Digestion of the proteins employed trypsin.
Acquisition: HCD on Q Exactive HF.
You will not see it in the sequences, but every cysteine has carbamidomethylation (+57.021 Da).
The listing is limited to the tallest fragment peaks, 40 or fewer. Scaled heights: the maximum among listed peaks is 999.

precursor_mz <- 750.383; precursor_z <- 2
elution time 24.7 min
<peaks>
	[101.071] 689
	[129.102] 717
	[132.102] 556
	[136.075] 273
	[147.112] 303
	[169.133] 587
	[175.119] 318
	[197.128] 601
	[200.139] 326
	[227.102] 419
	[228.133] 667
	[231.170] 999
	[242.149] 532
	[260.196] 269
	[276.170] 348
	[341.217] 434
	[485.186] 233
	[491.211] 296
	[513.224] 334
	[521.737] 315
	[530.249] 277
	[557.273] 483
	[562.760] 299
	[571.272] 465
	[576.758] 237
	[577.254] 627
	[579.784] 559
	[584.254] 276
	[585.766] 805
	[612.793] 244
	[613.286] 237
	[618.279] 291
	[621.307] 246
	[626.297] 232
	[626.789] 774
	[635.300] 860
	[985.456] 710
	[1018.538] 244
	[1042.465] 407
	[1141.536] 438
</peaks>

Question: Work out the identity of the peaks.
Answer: y1 = 132.10 | y2 = 231.17 | b2 = 197.13 | b5 = 584.25 | b9 = 1042.47 | b9(2+) = 521.74 | b10 = 1141.54 | b10(2+) = 571.27 | b11(2+) = 635.30 | y3-18 = 341.22 | b9-17(2+) = 513.22 | b10-17(2+) = 562.76 | b11-18(2+) = 626.30 | b11-17(2+) = 626.79 | a2 = 169.13 | int(PEEE) = 485.19 | Q immonium = 101.07

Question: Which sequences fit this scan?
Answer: VPEEEKDTNVQVL
P(correct): 0.99
Alternatives: none close

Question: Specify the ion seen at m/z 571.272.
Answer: It is b10(2+) at m/z 571.272: the first 10 residues (VPEEEKDTNV), charge 2+.

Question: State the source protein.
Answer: Protein arginine N-methyltransferase 5 (PRMT5, O14744), residues 349 to 361.

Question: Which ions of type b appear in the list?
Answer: b2, b5, b9, b10 and b11.